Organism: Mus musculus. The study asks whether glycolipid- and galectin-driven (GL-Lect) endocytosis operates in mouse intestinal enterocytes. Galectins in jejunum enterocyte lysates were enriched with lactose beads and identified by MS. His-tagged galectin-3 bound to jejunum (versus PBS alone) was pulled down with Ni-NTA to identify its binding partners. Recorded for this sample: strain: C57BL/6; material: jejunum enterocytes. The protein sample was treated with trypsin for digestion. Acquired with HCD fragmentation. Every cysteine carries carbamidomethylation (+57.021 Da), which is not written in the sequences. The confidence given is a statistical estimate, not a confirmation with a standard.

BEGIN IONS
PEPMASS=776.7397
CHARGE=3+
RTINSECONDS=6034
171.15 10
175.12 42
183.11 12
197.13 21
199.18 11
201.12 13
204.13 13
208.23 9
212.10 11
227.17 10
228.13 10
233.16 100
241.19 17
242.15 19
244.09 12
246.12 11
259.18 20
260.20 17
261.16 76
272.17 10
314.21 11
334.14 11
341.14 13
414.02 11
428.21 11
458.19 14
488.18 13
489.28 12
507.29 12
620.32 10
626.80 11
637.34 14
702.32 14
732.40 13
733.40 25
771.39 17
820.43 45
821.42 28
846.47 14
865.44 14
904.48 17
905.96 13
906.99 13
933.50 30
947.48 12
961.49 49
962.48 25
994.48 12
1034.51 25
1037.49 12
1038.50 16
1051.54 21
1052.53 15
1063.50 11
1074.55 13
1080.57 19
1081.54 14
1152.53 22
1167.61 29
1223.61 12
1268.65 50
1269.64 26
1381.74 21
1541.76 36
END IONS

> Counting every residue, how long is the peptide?
Peptide length = 21 residues.

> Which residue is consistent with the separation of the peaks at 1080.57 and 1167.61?
A difference of 87.04 is observed; it matches serine (S), residue mass 87.03.

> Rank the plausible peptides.
1) LFADAGLVCITSFISPFAKDR (very strong, 99%)

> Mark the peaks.
m/z 175.12: y(1)
m/z 489.28: y(4)
m/z 733.40: y(6)
m/z 820.43: y(7)
m/z 933.50: y(8)
m/z 1080.57: y(9)
m/z 1167.61: y(10)
m/z 1268.65: y(11)
m/z 1381.74: y(12)
m/z 1541.76: y(13)
m/z 771.39: y(13) 2+
m/z 905.96: y(16) 2+
m/z 1034.51: y(19) 2+
m/z 261.16: b(2)
m/z 947.48: b(9)
m/z 233.16: a(2)
m/z 183.11: internal IS-H2O
m/z 201.12: internal IS
m/z 242.15: internal AGL
m/z 244.09: internal DAG
m/z 334.14: internal FAD

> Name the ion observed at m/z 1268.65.
m/z 1268.65, ion y(11), the last 11 residues (TSFISPFAKDR), charge 1+.

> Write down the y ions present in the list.
y1, y4, y6, y7, y8, y9, y10, y11, y12, y13, y16 and y19.